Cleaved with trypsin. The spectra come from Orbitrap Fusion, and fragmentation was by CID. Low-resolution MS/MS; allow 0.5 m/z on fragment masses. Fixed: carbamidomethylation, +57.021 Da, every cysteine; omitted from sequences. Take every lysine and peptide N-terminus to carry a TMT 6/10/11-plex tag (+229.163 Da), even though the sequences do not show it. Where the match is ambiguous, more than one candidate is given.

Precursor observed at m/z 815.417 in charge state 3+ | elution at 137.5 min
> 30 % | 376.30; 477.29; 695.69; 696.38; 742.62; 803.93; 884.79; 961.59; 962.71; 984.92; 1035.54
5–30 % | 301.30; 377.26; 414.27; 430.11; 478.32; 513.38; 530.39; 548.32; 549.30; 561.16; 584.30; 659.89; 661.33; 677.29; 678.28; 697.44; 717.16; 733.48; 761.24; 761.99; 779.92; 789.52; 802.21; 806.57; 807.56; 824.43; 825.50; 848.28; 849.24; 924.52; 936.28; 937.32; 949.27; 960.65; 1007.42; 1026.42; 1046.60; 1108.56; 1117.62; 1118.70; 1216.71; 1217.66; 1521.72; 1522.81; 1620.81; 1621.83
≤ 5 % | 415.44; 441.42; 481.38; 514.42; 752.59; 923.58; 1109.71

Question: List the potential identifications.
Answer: LTTGDMLPCDGMVFEATK (prob. 99%)

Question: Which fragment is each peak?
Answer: 376.30 is y1, 377.26 is y1 M+1, 477.29 is y2, 478.32 is y2 M+1, 548.32 is y3, 549.30 is y3 M+1, 584.30 is b4-H2O, 677.29 is y4, 678.28 is y4 M+1, 695.69 is b11^2, 733.48 is y11-H2O^2, 742.62 is y11^2, 761.24 is b12^2, 824.43 is y5, 825.50 is y5 M+1, 848.28 is b6, 884.79 is b14^2, 923.58 is y6, 949.27 is b15^2, 961.59 is b7, 962.71 is b7 M+1, 984.92 is b16^2, 1521.72 is b12, 1522.81 is b12 M+1, 1620.81 is b13, 1621.83 is b13 M+1

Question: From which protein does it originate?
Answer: Calcium-transporting ATPase 8 (PAPYR_7813, A0ABQ8UC72), residues 601 to 618 (other genes whose proteins hold it: 1).

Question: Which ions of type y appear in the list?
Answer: y1, y2, y3, y4, y5, y6 and y11.